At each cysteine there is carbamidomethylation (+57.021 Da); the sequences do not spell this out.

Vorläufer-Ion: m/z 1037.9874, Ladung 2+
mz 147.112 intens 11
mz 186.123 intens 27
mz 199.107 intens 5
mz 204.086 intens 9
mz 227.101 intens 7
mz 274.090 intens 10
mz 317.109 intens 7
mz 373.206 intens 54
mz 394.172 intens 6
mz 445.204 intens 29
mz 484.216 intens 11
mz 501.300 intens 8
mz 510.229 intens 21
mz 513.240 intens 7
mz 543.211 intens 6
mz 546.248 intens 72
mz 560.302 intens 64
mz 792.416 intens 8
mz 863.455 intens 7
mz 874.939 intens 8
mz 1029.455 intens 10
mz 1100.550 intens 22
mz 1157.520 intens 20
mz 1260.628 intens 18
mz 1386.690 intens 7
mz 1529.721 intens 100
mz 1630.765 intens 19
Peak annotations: 147.112 y1 | 373.206 y3 | 501.300 y4 | 792.416 y6 | 863.455 y7 | 1260.628 y10 | 1529.721 y13 | 1630.765 y14 | 317.109 b4 | 445.204 b5 | 546.248 b6 | 186.123 internal-GK | 199.107 internal-TP | 227.101 internal-PE
Matches:
1) DSGGKTPGDFSYAYQKPEK | 0.99
PTMs: none
Elemental formula: C92H135N23O32
Monoisotopic mass: 2073.9643 Da
Precursor mass error: -2.0 ppm
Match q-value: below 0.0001
Stretches of unproven order: D1-G4, P7-D9, F10-Y12, Y14-Q15, P17-E18

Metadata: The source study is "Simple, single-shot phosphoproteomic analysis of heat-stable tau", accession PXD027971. Species in the dataset: Macaca mulatta and Rattus norvegicus. Conditions of this sample: material: dorsolateral prefrontal cortex; time: 28.6 years of age; age group: aged; extract: heat-stable fraction, total lysate (unenriched). Proteins were digested with trypsin. The spectra were recorded on Q Exactive.